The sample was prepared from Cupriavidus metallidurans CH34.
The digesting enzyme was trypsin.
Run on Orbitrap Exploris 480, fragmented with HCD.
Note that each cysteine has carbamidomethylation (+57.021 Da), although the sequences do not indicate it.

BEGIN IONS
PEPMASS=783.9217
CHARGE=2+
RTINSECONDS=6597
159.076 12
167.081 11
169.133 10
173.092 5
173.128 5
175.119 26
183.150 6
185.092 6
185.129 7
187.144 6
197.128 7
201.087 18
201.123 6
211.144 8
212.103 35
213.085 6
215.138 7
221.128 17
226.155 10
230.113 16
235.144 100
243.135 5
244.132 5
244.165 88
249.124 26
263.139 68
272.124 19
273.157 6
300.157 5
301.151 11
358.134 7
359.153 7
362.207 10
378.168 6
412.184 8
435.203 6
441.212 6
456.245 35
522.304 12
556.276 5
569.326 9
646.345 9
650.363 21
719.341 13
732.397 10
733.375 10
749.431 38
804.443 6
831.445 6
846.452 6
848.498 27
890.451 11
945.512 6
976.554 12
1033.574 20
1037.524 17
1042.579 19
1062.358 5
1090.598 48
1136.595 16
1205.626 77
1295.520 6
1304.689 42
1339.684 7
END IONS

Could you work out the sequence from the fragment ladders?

A precursor at m/z 783.9217 with charge 2+ means a neutral mass of 1565.829 Da.

y series, C-terminal residue first, counted from water plus a proton (19.018):
y1 175.119: +156.101 = R
y? 522.304: +347.185 = residues left unassigned
y? 650.363: +128.059 = Q
y? 749.431: +99.068 = V
y? 848.498: +99.067 = V
y? 976.554: +128.056 = Q
y? 1033.574: +57.020 = G
y? 1090.598: +57.024 = G
y? 1205.626: +115.028 = D
y? 1304.689: +99.063 = V
Mass difference, last y ion to MH+: 262.15 = a gap consistent with V + Y

With a proton (1.007) as the starting point, the b ladder from the N-terminus reads:
b2 263.139: +262.132 = a gap consistent with V + Y
b3 362.207: +99.068 = V
b? 719.341: +357.134 = residues left unassigned

The steps fix [262.132]VDGGQVVQ[347.185]R, where a mass stands for residues that they leave open.

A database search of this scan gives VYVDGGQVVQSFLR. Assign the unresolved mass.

The gap of 262.132 is VY, calculated 262.132.
The gap of 347.185 is SFL, calculated 347.185.
Peptide mass: 1565.820 Da (calculated).

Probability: 90%
Peak annotations: 175.12 y_1 | 235.14 a_2 | 263.14 b_2 | 272.12 internal VDG | 358.13 internal DGGQ | 362.21 b_3 | 378.17 internal YVD | 522.30 y_4 | 650.36 y_5 | 719.34 b_7 | 732.40 y_6-17 | 749.43 y_6 | 848.50 y_7 | 976.55 y_8 | 1033.57 y_9 | 1090.60 y_10 | 1205.63 y_11 | 1304.69 y_12
Probable second peptide in the scan: ASAAEVFSAYLPDPK [z=2] - 159.08 b_2 | 230.11 b_3 | 244.17 y_2 | 301.15 b_4 | 456.25 y_4 | 569.33 y_5 | 1037.52 y_9 | 1136.60 y_10